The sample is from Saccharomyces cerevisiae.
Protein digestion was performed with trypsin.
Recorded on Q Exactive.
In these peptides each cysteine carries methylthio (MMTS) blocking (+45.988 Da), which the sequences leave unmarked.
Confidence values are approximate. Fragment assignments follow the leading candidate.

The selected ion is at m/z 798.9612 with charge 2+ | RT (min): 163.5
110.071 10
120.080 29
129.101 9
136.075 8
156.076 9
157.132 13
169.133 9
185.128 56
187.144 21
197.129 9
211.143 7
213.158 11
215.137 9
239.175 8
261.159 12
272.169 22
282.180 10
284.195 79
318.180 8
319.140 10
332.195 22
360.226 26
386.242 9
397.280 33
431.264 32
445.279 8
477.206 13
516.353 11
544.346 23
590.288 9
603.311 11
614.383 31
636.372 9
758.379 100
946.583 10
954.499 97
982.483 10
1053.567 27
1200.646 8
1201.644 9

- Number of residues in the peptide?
  Its length is 15 residues.

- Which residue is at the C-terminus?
  Histidine (H).

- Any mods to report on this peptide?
  Nope.

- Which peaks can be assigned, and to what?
  immonium H (110.071) | immonium F (120.080) | immonium Y (136.075) | y1 (156.076) | a2 (157.132) | internal-VP-CO (169.133) | b2 (185.128) | internal-VP (197.129) | internal-LV (213.158) | internal-LF (261.159) | internal-PAL (282.180) | b3 (284.195) | y2 (319.140) | internal-VLF (360.226) | b4 (397.280) | y4 (477.206) | a5 (516.353) | b5 (544.346) | y5 (590.288) | internal-PALSAY (603.311) | y7 (758.379) | y9 (954.499) | y10 (1053.567)

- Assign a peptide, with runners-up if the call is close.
  ALVLFVPVPALSAYH
P(correct): 0.99

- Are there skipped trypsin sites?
  No.

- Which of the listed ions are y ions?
  y1, y2, y4, y5, y7, y9 and y10.

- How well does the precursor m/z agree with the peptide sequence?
  The theoretical m/z is 798.9611, which gives an error of +0.2 ppm.